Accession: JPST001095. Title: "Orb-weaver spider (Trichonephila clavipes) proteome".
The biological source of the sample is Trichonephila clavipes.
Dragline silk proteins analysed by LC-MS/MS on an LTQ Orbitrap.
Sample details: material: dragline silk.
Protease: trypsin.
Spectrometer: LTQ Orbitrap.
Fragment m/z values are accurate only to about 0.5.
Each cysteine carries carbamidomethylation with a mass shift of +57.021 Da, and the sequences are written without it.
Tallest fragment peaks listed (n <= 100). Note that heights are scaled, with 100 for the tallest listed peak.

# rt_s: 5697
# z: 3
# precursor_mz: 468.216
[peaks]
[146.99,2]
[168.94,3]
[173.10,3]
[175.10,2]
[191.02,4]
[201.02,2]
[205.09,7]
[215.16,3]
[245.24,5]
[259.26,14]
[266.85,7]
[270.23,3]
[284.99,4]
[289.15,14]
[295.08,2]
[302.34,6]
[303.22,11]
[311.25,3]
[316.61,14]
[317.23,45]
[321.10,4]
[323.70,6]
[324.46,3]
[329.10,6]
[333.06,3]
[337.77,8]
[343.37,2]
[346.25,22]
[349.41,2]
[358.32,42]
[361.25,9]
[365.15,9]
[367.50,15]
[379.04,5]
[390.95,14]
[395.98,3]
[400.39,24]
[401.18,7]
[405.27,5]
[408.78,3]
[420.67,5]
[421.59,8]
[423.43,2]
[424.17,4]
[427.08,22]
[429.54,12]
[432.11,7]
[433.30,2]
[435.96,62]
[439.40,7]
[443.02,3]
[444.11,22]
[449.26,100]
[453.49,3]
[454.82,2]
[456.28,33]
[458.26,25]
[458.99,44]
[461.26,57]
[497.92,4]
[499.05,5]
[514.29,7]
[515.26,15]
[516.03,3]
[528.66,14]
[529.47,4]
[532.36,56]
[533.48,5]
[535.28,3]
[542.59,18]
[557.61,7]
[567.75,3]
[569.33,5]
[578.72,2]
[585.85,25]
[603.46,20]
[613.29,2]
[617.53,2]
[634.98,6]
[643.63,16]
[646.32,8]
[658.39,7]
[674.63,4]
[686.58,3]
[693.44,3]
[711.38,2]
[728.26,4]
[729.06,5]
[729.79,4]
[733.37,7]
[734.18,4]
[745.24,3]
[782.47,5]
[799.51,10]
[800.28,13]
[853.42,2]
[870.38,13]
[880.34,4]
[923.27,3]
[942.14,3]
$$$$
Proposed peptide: GGDSGAAAAAAAADGNR, 99%
Formula: C53H87N21O24 | Theoretical neutral mass: 1401.6233 Da | Intensity explained: 25% | Bonds covered: 9 of 16 | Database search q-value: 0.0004 | Organism: Trichonephila clavipes | Neutral mass: 1401.626 Da
Peak annotations: y4 (461.26); y5 (532.36); b4 (317.23); y3 (346.25); y6 (603.46); y5-NH3 or y12^2 (515.26); y2 or a4 (289.15); b10^2 (365.15); y7^2 (337.77); y5-H2O (514.29); b9 (658.39); y5 13C (533.48); y9^2 (408.78); y1 (175.10); b12-H2O (853.42)